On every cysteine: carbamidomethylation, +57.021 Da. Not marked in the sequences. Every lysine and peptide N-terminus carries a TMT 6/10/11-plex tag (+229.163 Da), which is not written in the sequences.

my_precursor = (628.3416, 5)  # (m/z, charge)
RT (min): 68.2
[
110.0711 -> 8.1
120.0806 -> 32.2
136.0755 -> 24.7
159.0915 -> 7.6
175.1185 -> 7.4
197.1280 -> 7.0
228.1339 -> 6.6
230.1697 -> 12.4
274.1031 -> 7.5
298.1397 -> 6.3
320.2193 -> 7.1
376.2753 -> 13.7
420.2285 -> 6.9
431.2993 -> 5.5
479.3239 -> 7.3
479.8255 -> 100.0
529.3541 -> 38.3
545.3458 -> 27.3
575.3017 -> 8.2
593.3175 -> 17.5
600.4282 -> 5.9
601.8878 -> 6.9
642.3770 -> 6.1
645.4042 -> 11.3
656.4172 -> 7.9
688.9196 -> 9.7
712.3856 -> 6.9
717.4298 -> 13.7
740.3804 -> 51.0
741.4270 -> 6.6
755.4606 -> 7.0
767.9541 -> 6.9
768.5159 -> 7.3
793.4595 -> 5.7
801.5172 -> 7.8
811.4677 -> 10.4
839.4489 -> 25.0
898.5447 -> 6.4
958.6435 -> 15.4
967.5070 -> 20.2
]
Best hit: EFSFVQLSDAYSTGSSLMPQKK
Match confidence: 99%
PTMs: only the fixed ones | Chemical formula: C133[13C]12H228N29[15N]3O42S | Calculated mass: 3136.6723 Da | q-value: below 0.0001 | Organism: Mus musculus | Residues whose order the peaks leave open: E1-S3, L7-Y11, Q20-K21
Explained peaks: y4++ 479.8255; b4 740.3804; F immonium 120.0806; y5++ 545.3458; b5 839.4489; Y immonium 136.0755; b6 967.5070; b3 593.3175; y4 958.6435; y9++ 717.4298; y1 376.2753; cleaved tag 230.1697; y7++ 645.4042; y11++ 811.4677; y8++ 688.9196; b3-H2O 575.3017; SDA internal 274.1031; y4+++ 320.2193; a4 712.3856; y6++ 601.8878; y10++ 767.9541; VQ internal 228.1339; y3++ 431.2993

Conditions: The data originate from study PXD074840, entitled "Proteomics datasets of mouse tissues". Species of origin: Mus musculus. The sample: strain: C57BL/6N; sex: male and female mixed in TMT set. Protease for the digest: trypsin. MS/MS on Orbitrap Exploris 240, fragmentation by HCD.